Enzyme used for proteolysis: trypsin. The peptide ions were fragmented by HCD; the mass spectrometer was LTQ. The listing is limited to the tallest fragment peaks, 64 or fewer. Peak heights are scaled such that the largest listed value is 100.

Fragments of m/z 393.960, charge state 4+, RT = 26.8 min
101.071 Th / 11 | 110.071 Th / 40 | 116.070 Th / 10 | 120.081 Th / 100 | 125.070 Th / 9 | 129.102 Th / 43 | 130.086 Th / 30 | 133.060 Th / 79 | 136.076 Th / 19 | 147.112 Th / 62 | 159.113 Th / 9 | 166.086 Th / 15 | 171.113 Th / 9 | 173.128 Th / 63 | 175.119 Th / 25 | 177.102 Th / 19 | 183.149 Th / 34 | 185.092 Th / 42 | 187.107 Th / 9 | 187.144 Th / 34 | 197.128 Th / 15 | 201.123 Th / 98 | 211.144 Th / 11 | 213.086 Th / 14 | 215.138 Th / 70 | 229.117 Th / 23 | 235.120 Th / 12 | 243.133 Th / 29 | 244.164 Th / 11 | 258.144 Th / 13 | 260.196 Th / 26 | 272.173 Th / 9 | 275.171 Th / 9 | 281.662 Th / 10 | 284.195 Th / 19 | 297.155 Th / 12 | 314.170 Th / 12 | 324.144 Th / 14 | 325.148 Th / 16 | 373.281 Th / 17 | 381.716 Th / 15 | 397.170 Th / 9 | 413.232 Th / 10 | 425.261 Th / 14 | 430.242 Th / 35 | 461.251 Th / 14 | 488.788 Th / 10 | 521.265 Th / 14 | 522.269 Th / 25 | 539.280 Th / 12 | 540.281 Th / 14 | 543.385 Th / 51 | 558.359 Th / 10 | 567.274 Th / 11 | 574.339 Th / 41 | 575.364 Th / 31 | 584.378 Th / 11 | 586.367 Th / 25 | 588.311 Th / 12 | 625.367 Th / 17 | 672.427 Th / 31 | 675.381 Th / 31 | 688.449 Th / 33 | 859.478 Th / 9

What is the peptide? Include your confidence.
DPPSVAFPHHELVK
Confidence: 99%

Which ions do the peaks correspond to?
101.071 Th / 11 ? | 110.071 Th / 40 imm(H) | 116.070 Th / 10 ? | 120.081 Th / 100 imm(F) | 125.070 Th / 9 ? | 129.102 Th / 43 y1-H2O | 130.086 Th / 30 y1-NH3 | 133.060 Th / 79 ? | 136.076 Th / 19 ? | 147.112 Th / 62 y1 | 159.113 Th / 9 ? | 166.086 Th / 15 ? | 171.113 Th / 9 ? | 173.128 Th / 63 ? | 175.119 Th / 25 ? | 177.102 Th / 19 ? | 183.149 Th / 34 ? | 185.092 Th / 42 a2 | 187.107 Th / 9 ? | 187.144 Th / 34 ? | 197.128 Th / 15 ? | 201.123 Th / 98 ? | 211.144 Th / 11 ? | 213.086 Th / 14 b2 | 215.138 Th / 70 ? | 229.117 Th / 23 ? | 235.120 Th / 12 ? | 243.133 Th / 29 ? | 244.164 Th / 11 ? | 258.144 Th / 13 int SVA | 260.196 Th / 26 ? | 272.173 Th / 9 ? | 275.171 Th / 9 ? | 281.662 Th / 10 ? | 284.195 Th / 19 ? | 297.155 Th / 12 ? | 314.170 Th / 12 ? | 324.144 Th / 14 ? | 325.148 Th / 16 ? | 373.281 Th / 17 ? | 381.716 Th / 15 y6++ | 397.170 Th / 9 b4 | 413.232 Th / 10 ? | 425.261 Th / 14 ? | 430.242 Th / 35 y7++ | 461.251 Th / 14 ? | 488.788 Th / 10 ? | 521.265 Th / 14 ? | 522.269 Th / 25 ? | 539.280 Th / 12 a6 | 540.281 Th / 14 ? | 543.385 Th / 51 ? | 558.359 Th / 10 ? | 567.274 Th / 11 b6 | 574.339 Th / 41 ? | 575.364 Th / 31 ? | 584.378 Th / 11 ? | 586.367 Th / 25 ? | 588.311 Th / 12 ? | 625.367 Th / 17 y5 | 672.427 Th / 31 ? | 675.381 Th / 31 ? | 688.449 Th / 33 ? | 859.478 Th / 9 y7

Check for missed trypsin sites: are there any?
No.

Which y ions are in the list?
y1, y5, y6 and y7.

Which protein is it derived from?
Acyltransferase GLAUCE (GLC, O80816), residues 210 to 223; number of other genes with the same peptide: 2.

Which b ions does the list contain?
b2, b4 and b6.